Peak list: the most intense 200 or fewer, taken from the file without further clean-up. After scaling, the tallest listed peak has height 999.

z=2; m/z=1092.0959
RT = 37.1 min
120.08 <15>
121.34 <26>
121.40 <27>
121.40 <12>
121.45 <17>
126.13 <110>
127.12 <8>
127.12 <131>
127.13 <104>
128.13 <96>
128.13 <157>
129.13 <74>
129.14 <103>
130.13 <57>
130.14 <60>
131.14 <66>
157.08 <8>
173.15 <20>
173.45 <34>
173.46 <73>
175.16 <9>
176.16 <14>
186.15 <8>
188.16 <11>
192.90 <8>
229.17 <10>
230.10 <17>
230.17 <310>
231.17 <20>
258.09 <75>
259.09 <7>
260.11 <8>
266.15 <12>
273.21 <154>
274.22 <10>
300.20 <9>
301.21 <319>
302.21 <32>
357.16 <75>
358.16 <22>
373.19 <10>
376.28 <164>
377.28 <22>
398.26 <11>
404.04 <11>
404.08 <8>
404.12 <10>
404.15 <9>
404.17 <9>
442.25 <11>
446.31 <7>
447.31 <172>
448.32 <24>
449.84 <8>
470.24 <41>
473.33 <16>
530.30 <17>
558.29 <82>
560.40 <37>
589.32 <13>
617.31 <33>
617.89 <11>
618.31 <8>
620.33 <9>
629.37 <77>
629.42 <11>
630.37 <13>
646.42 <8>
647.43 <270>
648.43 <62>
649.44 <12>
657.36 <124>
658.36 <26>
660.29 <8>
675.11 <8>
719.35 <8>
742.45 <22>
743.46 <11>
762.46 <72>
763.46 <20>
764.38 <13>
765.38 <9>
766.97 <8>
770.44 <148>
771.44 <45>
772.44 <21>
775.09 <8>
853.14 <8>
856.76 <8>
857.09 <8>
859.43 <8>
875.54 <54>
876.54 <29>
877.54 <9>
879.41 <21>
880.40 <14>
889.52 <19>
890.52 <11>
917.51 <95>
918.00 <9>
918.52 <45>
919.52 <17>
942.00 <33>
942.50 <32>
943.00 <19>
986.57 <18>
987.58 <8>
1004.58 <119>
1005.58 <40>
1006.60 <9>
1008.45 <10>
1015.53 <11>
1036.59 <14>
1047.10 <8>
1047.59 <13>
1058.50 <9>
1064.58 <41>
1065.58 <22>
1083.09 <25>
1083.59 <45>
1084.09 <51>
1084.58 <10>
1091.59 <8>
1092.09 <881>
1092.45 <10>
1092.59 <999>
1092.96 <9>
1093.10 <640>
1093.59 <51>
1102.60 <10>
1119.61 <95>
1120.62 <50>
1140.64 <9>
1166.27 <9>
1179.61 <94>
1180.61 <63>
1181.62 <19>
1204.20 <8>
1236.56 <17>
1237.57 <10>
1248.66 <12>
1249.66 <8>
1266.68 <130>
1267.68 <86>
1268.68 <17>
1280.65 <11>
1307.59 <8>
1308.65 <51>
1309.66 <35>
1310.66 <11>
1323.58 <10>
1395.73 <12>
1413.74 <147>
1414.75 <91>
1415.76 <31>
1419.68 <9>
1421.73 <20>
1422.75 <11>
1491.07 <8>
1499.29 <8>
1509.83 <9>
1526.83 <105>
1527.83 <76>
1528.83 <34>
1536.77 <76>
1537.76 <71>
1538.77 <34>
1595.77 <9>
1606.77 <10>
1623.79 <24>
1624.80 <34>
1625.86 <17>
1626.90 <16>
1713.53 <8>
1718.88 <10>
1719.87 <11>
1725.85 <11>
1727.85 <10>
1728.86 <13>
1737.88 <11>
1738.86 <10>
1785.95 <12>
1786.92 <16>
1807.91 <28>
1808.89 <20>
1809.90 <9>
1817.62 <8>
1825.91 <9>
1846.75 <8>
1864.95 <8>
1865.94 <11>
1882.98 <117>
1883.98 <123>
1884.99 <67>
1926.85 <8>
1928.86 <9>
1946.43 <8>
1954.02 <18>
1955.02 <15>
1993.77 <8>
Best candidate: [TMT6plex]-APC[Carbamidomethyl]VLFFDELDSIAK[TMT6plex]
P(correct): 99%
Formula: C95[13C]8H161N19[15N]2O28S | Mass error: +1.0 ppm | Explained intensity: 89% | Bonds covered: 14 of 14 | Organism: Homo sapiens | Precursor neutral mass: 2182.177 Da | Peptide ends: one end was not made by the enzyme | Residues whose order the peaks leave open: none
Annotated peaks: 120.08 -> immonium F, 126.13 -> reporter ion, 127.12 -> reporter ion, 127.12 -> reporter ion, 127.13 -> reporter ion, 128.13 -> reporter ion, 128.13 -> reporter ion, 129.13 -> reporter ion, 129.14 -> reporter ion, 130.13 -> reporter ion, 130.14 -> reporter ion, 131.14 -> reporter ion, 230.10 -> internal PC[Carbamidomethyl]-CO, 230.17 -> whole tag, 231.17 -> whole tag 13C, 258.09 -> internal PC[Carbamidomethyl], 259.09 -> internal PC[Carbamidomethyl] 13C, 260.11 -> internal C[Carbamidomethyl]V, 273.21 -> a(1), 274.22 -> a(1) 13C, 301.21 -> b(1), 302.21 -> b(1) 13C, 357.16 -> internal PC[Carbamidomethyl]V, 358.16 -> internal DEL, 376.28 -> y(1), 377.28 -> y(1) 13C, 398.26 -> b(2), 447.31 -> y(2), 448.32 -> y(2) 13C, 470.24 -> internal PC[Carbamidomethyl]VL, 530.30 -> a(3), 558.29 -> b(3), 560.40 -> y(3), 617.31 -> internal PC[Carbamidomethyl]VLF, 618.31 -> internal PC[Carbamidomethyl]VLF 13C, 629.37 -> a(4), 629.42 -> y(4)-H2O, 630.37 -> a(4) 13C, 647.43 -> y(4), 648.43 -> y(4) 13C, 649.44 -> y(4) 13C2, 657.36 -> b(4), 658.36 -> b(4) 13C, 742.45 -> a(5), 743.46 -> a(5) 13C, 762.46 -> y(5), 763.46 -> y(5) 13C, 764.38 -> internal PC[Carbamidomethyl]VLFF, 765.38 -> internal PC[Carbamidomethyl]VLFF 13C, 770.44 -> b(5), 771.44 -> b(5) 13C, 772.44 -> b(5) 13C2, 875.54 -> y(6), 876.54 -> y(6) 13C, 877.54 -> y(6) 13C2, 889.52 -> a(6), 890.52 -> a(6) 13C, 917.51 -> b(6), 918.52 -> b(6) 13C, 919.52 -> b(6) 13C2, 942.00 -> y(14)++, 942.50 -> y(14)++ 13C, 943.00 -> y(14)++ 13C2, 986.57 -> y(7)-H2O, 987.58 -> y(7)-H2O 13C, 1004.58 -> y(7), 1005.58 -> y(7) 13C, 1036.59 -> a(7), 1064.58 -> b(7), 1065.58 -> b(7) 13C, 1083.09 -> parent-H2O++, 1083.59 -> parent-H2O++ 13C, 1084.09 -> parent-H2O++ 13C2, 1092.09 -> parent++, 1092.59 -> parent++ 13C, 1093.10 -> parent++ 13C2, 1093.59 -> parent++ 13C3, 1119.61 -> y(8), 1120.62 -> y(8) 13C, 1179.61 -> b(8), 1180.61 -> b(8) 13C, 1181.62 -> b(8) 13C2, 1248.66 -> y(9)-H2O, 1249.66 -> y(9)-H2O 13C, 1266.68 -> y(9), 1267.68 -> y(9) 13C, 1268.68 -> y(9) 13C2, 1280.65 -> a(9), 1308.65 -> b(9), 1309.66 -> b(9) 13C, 1310.66 -> b(9) 13C2, 1395.73 -> y(10)-H2O, 1413.74 -> y(10), 1414.75 -> y(10) 13C, 1415.76 -> y(10) 13C2, 1421.73 -> b(10), 1422.75 -> b(10) 13C, 1526.83 -> y(11), 1527.83 -> y(11) 13C, 1528.83 -> y(11) 13C2, 1536.77 -> b(11), 1537.76 -> b(11) 13C, 1538.77 -> b(11) 13C2, 1623.79 -> b(12), 1624.80 -> b(12) 13C, 1718.88 -> b(13)-H2O, 1807.91 -> b(14), 1865.94 -> y(14)-NH3, 1882.98 -> y(14), 1883.98 -> y(14) 13C, 1884.99 -> y(14) 13C2

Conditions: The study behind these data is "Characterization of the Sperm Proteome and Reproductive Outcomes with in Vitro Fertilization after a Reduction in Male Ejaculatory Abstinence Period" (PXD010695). The analysed material came from Homo sapiens. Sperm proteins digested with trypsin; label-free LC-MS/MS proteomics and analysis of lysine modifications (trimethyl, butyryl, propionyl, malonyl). The sample: material: sperm from semen; clinical group: normal. Cleaved with trypsin. Fragmentation by HCD; spectra measured on Orbitrap Fusion.